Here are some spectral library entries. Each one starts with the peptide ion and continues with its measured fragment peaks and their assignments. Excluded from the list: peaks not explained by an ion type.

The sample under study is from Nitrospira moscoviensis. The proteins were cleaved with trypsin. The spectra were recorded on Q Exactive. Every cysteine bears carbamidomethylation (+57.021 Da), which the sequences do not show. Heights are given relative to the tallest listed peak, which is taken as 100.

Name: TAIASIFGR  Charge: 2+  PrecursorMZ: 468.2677
74.060 5 a1
86.097 100 imm(L/I)
120.080 16 imm(F)
145.096 39 a2
157.133 8 internal AI-28
173.091 33 b2
175.118 14 y1
185.128 8 internal AI
286.174 7 b3
362.180 5 y3-17
379.206 5 y3
579.318 20 y5
650.360 34 y6
763.437 11 y7
How sure: 99%

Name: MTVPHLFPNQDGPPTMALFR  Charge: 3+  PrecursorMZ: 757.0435
175.118 74 y1
205.099 18 a2
215.084 47 b2-18
233.094 32 b2
322.184 17 y2
348.202 23 internal PHL
466.754 34 y8^2
495.275 25 y9^2
506.309 25 y4
637.346 26 y5
651.366 23 a6
679.367 19 b6
738.397 32 y6
808.410 23 b7-18
835.445 100 y7
932.499 57 y8
989.515 57 y9
1104.535 19 y10
How sure: 99%

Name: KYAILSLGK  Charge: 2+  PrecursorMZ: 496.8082
84.081 100 imm(K-17)
86.097 63 imm(L/I)
129.102 88 y1-18
136.075 19 imm(Y)
147.113 13 y1
204.133 29 y2
404.248 17 y4
701.445 16 y7
How sure: 99%

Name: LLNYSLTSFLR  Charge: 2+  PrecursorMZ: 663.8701
120.081 55 imm(F)
136.075 34 imm(Y)
175.118 51 y1
199.180 100 a2
227.175 36 b2
623.345 22 y5
736.425 32 y6
823.464 58 y7
986.516 23 y8
1083.529 14 y9-17
1100.573 47 y9
How sure: 99%